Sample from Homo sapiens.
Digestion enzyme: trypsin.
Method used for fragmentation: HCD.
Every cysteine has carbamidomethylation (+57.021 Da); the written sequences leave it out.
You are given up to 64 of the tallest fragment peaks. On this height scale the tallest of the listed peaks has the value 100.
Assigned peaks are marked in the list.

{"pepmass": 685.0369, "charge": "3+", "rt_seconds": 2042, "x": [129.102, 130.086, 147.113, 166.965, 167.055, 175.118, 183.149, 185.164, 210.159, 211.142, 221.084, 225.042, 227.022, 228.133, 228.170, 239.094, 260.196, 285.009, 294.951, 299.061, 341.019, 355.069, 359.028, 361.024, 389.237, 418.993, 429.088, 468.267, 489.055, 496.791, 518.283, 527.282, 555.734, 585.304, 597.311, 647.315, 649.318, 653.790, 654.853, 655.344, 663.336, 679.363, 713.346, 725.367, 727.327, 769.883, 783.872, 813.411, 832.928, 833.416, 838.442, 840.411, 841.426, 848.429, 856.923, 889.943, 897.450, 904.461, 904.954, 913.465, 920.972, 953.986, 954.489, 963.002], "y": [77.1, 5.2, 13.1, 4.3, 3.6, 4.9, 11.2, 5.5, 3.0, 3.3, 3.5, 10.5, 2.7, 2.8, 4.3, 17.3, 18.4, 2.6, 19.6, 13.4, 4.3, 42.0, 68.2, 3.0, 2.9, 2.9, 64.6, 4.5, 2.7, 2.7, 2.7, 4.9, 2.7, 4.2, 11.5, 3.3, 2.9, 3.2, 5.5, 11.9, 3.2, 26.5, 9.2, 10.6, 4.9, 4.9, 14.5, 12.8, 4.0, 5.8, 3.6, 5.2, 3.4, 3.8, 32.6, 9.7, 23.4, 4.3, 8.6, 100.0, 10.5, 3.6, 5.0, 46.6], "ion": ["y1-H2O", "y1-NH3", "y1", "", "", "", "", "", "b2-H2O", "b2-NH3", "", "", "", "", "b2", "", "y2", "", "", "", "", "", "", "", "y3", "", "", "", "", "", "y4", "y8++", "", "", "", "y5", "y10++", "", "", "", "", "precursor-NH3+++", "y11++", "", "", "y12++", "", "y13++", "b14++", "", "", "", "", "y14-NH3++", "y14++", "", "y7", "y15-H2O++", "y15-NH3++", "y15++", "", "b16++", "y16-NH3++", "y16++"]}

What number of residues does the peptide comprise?
The peptide is 17 residues long.

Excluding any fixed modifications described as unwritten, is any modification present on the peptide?
Negative.

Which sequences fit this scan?
- KVISSLQEDRHLEEELK - 0.99

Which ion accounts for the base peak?
The peak at m/z 913.465 is assigned to y15++, which represents the last 15 residues (ISSLQEDRHLEEELK), charge 2+.

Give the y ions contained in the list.
y1, y2, y3, y4, y5, y7, y8, y10, y11, y12, y13, y14, y15 and y16.

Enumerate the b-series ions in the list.
b2, b14 and b16.

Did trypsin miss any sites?
After K1 and R10; 2 in total.